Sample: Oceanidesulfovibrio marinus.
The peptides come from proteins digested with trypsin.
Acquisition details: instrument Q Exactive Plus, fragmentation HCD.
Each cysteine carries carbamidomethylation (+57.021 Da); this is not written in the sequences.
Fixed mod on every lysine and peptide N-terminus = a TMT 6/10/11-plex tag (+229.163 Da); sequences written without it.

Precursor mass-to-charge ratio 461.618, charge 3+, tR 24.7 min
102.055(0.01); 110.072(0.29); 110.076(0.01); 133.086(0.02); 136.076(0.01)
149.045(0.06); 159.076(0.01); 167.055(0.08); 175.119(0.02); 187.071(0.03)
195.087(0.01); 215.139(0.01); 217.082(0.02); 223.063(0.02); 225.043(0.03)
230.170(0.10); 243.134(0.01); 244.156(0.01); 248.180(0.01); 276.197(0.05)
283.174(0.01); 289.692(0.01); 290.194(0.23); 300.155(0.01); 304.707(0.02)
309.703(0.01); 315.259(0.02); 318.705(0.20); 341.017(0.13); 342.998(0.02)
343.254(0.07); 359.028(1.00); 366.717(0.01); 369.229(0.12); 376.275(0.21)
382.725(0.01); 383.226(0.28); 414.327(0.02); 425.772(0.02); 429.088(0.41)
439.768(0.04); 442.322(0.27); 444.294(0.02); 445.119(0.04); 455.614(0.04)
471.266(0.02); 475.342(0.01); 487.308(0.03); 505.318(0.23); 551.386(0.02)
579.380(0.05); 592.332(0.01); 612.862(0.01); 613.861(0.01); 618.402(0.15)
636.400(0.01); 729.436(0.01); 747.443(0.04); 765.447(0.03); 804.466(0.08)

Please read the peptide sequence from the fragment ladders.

Neutral mass 1381.832 Da (precursor m/z 461.618, 3+).

y series, read from the C-terminus, starting from water plus a proton (19.018):
y1 376.275: +357.257 = K(+229.16)
y2 505.318: +129.043 = E
y3 618.402: +113.084 = L/I
y4 747.443: +129.041 = E
y5 804.466: +57.023 = G
Whole peptide (MH+) minus the last y ion: 578.37 = a gap that this step does not resolve

The b series is read from the N-terminus and starts from a proton (1.007):
b1 343.254: +342.247 = L/I with the terminal +229.16
b2 442.322: +99.068 = V
b3 579.380: +137.058 = H
b4 636.400: +57.020 = G
b5 765.447: +129.047 = E
Going from the last b ion to the whole peptide (MH+ minus water): 599.38 = a gap that this step does not resolve

The matched peptide reads LVHGELEK and has a calculated mass of 1381.833 Da. These steps cannot tell L from I.

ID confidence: 99%
What each peak is:
ion	m/z
y1	376.275
y2	505.318
y3	618.402
y3 2+	309.703
y4	747.443
y5	804.466
y6 2+	471.266
b1	343.254
b2	442.322
b3	579.380
b3 2+	290.194
b4	636.400
b4 2+	318.705
b5	765.447
b5 2+	383.226
b6 2+	439.768
y2-H2O	487.308
y2-H2O 2+	244.156
y4-H2O	729.436
a1	315.259
a2	414.327
a3	551.386
precursor-H2O 3+	455.614
int GE-CO	159.076
int GE	187.071
int HG	195.087
int EL-CO	215.139
int EL	243.134
int GEL	300.155
imm(E)	102.055
imm(H)	110.072
intact tag	230.170